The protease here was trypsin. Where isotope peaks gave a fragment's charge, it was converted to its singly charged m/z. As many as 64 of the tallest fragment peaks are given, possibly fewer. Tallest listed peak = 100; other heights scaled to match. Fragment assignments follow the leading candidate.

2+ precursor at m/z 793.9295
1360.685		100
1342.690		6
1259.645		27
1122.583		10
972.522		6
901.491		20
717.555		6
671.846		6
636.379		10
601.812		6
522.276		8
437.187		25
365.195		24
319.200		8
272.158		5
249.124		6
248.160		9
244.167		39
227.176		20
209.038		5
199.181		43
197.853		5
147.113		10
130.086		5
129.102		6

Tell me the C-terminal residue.
K, lysine.

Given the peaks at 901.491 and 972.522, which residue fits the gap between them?
Observed 71.031, residue mass 71.037, matched to alanine (A).

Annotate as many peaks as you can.
147.113 y1, 248.160 y2, 319.200 y3, 636.379 y6, 901.491 y8, 972.522 y9, 601.812 y11²⁺, 1259.645 y12, 1360.685 y13, 227.176 b2, 129.102 y1-H2O, 130.086 y1-NH3, 1342.690 y13-H2O, 671.846 y13-H2O²⁺, 199.181 a2, 272.158 int(ITG)

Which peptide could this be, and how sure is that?
#1 LITGTEAHQFGLATK: confident

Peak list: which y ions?
y1, y2, y3, y6, y8, y9, y11, y12 and y13.

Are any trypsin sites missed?
Zero.